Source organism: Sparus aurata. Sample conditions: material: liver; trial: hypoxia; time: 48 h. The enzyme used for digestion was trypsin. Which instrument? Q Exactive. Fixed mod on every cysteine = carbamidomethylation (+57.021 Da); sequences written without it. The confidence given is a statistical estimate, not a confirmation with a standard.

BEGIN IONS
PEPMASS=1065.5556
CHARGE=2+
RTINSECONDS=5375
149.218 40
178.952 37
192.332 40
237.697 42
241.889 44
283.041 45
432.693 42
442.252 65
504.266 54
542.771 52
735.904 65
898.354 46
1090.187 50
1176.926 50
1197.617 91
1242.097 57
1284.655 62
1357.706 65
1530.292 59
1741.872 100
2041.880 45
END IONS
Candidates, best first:
1) LSLQERDNQLSTLQDELK (very likely, 90%)
Modified residues: none | Monoisotopic mass: 2129.0964 Da | Precursor error: +0.1 ppm | Bonds covered: 5 of 17 | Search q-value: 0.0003 | Protein: Ribosome binding protein 1a (RRBP1, A0A671YV38) | Species: Sparus aurata
Fragment ions: y4 = 504.27, b9(2+) = 542.77, b10 = 1197.62, b11 = 1284.66, b15 = 1741.87